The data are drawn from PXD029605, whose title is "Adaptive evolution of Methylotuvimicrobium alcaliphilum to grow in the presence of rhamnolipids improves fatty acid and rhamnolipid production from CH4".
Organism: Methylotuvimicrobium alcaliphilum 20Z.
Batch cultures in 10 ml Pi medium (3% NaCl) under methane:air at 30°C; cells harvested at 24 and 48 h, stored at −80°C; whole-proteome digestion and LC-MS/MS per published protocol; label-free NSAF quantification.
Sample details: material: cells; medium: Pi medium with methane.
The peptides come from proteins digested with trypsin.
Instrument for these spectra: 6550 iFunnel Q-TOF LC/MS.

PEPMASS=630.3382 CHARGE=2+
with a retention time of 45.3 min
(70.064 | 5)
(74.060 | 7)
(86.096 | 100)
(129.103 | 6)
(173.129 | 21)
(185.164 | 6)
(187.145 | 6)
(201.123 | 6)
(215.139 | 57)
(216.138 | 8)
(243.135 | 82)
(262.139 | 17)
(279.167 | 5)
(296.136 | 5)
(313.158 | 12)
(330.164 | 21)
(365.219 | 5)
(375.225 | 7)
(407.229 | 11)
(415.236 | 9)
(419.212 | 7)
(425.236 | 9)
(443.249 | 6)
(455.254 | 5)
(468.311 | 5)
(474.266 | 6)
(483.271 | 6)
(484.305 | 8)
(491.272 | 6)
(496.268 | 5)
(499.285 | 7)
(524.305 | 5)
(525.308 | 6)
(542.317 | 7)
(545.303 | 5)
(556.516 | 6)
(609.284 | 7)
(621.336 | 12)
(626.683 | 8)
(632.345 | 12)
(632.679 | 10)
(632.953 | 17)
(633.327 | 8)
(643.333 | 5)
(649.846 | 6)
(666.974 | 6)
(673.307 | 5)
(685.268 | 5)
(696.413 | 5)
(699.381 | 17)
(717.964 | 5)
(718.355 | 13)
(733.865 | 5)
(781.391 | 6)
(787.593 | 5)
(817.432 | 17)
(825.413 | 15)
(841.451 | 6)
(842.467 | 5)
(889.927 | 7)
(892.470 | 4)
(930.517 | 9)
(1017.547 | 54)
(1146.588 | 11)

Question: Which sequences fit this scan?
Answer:
#1 LESLVDDLIDK	99%

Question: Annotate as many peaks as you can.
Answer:
262.14	y2
375.23	y3
718.36	y6
817.43	y7
930.52	y8
1017.55	y9
1146.59	y10
243.14	b2
330.16	b3
443.25	b4
542.32	b5
129.10	y1-H2O
425.24	b4-H2O
524.31	b5-H2O
215.14	a2
621.34	prec-H2O 2+
173.13	internal SL-CO
201.12	internal SL
86.10	L/I immonium

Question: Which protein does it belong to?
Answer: Chaperone protein DnaK (dnaK, G4T2C5), residues 305 to 315.

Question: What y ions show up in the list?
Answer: y2, y3, y6, y7, y8, y9 and y10.